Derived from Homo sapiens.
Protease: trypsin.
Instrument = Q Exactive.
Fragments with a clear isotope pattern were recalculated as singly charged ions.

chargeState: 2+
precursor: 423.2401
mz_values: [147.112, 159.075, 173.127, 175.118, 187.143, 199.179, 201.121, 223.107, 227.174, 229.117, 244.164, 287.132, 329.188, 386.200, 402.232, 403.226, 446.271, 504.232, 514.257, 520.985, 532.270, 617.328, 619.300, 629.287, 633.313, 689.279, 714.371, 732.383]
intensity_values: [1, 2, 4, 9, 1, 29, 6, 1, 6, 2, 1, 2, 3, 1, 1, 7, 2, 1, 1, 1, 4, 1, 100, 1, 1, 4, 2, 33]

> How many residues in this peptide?
The peptide is 7 residues long.

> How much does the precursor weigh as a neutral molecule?
844.466 Da; that is (m/z − 1.00728) times 2.

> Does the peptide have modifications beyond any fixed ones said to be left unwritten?
Negative.

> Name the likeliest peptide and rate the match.
ILSEVER
ID confidence: strong
Alternatives: IISELDR (very weak)

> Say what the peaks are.
| m/z | ion |
|---|---|
| 619.300 | y5 |
| 732.383 | y6 |
| 199.179 | a2 |
| 175.118 | y1 |
| 403.226 | y3 |
| 227.174 | b2 |
| 201.121 | internal LS |
| 173.127 | internal LS-CO |
| 532.270 | y4 |
| 229.117 | internal EV |
| 714.371 | y6-H2O |
| 287.132 | y2-NH3 |
| 514.257 | y4-H2O |
| 386.200 | y3-NH3 |

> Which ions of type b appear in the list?
b2.

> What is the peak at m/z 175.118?
You are looking at y1 at m/z 175.118, which corresponds to the last residue (R), charge 1+.

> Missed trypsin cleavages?
It has none.